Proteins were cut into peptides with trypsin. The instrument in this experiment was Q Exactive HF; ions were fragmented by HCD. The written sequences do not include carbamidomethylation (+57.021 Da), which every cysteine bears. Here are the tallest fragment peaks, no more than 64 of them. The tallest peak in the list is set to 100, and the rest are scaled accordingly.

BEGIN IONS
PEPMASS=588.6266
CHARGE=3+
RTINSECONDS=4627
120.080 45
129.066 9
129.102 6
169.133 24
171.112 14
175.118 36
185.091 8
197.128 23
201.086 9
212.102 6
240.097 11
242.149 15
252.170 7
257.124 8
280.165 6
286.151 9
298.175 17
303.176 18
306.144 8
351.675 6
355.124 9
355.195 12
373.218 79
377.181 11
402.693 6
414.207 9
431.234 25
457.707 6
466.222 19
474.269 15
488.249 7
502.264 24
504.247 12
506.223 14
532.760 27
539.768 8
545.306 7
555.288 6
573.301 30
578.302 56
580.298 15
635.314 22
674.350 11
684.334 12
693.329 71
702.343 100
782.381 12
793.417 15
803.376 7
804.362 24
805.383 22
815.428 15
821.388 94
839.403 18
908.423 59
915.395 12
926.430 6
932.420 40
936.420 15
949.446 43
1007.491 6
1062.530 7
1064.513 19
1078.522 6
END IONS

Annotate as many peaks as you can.
ion	m/z
imm. F	120.080
a2	169.133
y1	175.118
b2	197.128
internal AE	201.086
internal IQ	242.149
internal QQ	257.124
b3-H2O	280.165
y2-NH3	286.151
b3	298.175
y2	303.176
internal TGF	306.144
b4	355.195
internal TGFA	377.181
y3-NH3	414.207
y3	431.234
y7-H2O^2+	466.222
a5	474.269
b5	502.264
a6	545.306
b6-H2O	555.288
b6	573.301
y4	578.302
a7	674.350
b7-H2O	684.334
y5	693.329
b7	702.343
y6-H2O	803.376
y6-NH3	804.362
b8	815.428
y6	821.388
y7-NH3	932.420
y7	949.446
y8	1062.530

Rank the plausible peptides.
PVTGFAEIQQDFQQR [0.99]

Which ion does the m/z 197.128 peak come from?
For m/z 197.128, the assignment is b2: the first 2 residues (PV), charge 1+.

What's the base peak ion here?
The signal at m/z 702.343 is annotated b7: the first 7 residues (PVTGFAE), charge 1+.

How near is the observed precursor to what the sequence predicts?
The error is -3.3 ppm relative to the theoretical m/z of 588.6286.